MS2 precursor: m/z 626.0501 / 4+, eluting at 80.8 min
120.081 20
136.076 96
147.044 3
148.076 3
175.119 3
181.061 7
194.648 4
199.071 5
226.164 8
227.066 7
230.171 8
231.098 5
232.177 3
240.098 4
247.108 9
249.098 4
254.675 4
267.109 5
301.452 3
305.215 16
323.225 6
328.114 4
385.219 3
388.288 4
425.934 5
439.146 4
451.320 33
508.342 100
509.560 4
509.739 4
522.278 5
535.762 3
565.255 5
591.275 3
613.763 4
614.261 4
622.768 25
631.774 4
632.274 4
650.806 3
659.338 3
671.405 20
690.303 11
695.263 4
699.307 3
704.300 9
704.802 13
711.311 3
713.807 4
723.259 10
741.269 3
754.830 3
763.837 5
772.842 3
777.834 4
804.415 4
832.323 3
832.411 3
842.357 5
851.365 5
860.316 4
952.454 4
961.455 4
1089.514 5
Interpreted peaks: 451.320 y1 | 226.164 y1^2 | 508.342 y2 | 254.675 y2^2 | 671.405 y3 | 741.269 b6 | 631.774 b10^2 | 851.365 b13^2 | 227.066 b2-H2O | 328.114 b3-H2O | 723.259 b6-H2O | 860.316 b7-H2O | 565.255 b9-H2O^2 | 622.768 b10-H2O^2 | 704.300 b11-H2O^2 | 777.834 b12-H2O^2 | 842.357 b13-H2O^2 | 231.098 internal TE | 249.098 internal EH-H2O | 267.109 internal EH | 385.219 internal LRD | 522.278 internal HLRD | 120.081 imm F | 136.076 imm Y | 305.215 tag ion | 632.274 b10^2+i | 704.802 b11-H2O^2+i
Match: EDTEEHHLRDYFEEYGK[+304.2071] [60%]
Observed mass: 2500.171 Da

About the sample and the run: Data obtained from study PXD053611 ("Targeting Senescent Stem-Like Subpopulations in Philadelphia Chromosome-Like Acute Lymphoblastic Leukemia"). Sample from Mus musculus. The protein sample was treated with trypsin for digestion. Acquisition: HCD on Q Exactive HF.